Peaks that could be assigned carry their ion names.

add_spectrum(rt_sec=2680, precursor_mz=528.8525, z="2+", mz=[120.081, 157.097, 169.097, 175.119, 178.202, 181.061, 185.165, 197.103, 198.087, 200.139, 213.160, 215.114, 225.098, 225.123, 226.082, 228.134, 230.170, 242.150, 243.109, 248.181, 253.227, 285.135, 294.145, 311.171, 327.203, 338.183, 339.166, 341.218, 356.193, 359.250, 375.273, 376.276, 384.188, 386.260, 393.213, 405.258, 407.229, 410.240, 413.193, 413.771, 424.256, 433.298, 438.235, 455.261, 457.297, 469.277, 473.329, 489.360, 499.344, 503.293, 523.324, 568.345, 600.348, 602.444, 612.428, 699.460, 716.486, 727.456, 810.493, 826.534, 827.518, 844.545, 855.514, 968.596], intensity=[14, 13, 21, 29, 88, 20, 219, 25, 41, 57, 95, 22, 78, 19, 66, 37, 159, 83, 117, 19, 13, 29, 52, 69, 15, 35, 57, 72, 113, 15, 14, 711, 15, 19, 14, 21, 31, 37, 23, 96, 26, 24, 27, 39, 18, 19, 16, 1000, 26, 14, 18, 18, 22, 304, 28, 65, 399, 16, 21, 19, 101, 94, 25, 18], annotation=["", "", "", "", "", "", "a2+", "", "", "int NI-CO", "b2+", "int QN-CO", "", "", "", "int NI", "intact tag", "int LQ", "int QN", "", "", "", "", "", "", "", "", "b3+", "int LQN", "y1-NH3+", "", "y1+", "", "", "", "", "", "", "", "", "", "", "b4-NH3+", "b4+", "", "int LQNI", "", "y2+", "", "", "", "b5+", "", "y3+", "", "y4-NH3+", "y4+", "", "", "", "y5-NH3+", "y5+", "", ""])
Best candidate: VLQNIIK(+229.16), 0.50 or VLQNLLK(+229.16), 0.50

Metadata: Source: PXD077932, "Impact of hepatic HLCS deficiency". Biological source: Mus musculus. Sample conditions: run type: fraction series; material: liver; genotype: Hlcs floxed; time: 24 h fasted; tmt mix: eGFP-injected control and iCre-injected Hlcs liver knockout; fraction: 7. Cleaved with trypsin. How were the spectra acquired? On Orbitrap Fusion Lumos, using HCD.